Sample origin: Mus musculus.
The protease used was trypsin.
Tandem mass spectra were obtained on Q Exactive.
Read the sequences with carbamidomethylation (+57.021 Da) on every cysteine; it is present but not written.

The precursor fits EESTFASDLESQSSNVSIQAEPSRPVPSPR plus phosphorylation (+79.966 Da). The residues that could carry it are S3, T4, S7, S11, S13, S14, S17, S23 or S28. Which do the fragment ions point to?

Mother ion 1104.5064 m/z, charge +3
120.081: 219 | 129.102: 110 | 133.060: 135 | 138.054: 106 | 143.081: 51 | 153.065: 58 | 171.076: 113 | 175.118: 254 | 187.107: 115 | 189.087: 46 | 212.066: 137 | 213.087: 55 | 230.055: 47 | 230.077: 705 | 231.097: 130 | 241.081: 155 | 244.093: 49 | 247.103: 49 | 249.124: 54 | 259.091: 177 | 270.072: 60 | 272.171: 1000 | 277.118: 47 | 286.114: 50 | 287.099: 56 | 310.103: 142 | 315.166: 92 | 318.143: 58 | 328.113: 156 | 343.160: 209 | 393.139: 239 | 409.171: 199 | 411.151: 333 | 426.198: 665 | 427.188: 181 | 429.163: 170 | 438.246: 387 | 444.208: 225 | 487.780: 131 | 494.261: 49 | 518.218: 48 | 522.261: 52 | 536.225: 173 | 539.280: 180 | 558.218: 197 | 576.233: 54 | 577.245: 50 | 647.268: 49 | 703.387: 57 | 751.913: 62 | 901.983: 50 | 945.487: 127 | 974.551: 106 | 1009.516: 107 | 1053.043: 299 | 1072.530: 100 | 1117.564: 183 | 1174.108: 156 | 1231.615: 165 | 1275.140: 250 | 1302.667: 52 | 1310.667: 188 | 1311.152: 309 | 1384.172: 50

The peptide is EESTFASDLESQSSNVSIQAEPSRPVPS[+79.9663]PR; the site is S28. On the basis of y5^2 at 318.143 and y4 at 536.225, the site that fits is S28, not S23. Ion(s) y5^2 at 318.143, y4 at 536.225 and y9 at 1072.530: match for S28, no match for S17. Placement on S28 fits y5^2 at 318.143, y4 at 536.225 and y9 at 1072.530; placement on S14 does not.

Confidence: 99%
Labelled peaks:
  272.17 y2
  426.20 int. QAEP
  438.25 y4-H3PO4
  1053.04 y20-H3PO4^2
  175.12 y1
  1275.14 y24-H3PO4^2
  120.08 imm F
  1310.67 y25-H3PO4^2
  1117.56 y21-H3PO4^2
  259.09 b2
  536.23 y4
  429.16 b4-H2O
  1231.62 y23-H3PO4^2
  328.11 b3-H2O
  1174.11 y22-H3PO4^2
  241.08 b2-H2O
  487.78 y9-H3PO4^2
  231.10 a2
  945.49 y18-H3PO4^2
  187.11 int. VS
  171.08 int. ST-H2O
  1009.52 y19-H3PO4^2
  974.55 y9-H3PO4
  1072.53 y9
  751.91 y14-H3PO4^2
  318.14 y5^2
  249.12 int. TF
  576.23 b5-H2O
  1302.67 y12-H3PO4
  901.98 y17-H3PO4^2
  1384.17 y26-H3PO4^2
  647.27 b6-H2O
  518.22 y4-H2O
  189.09 int. ST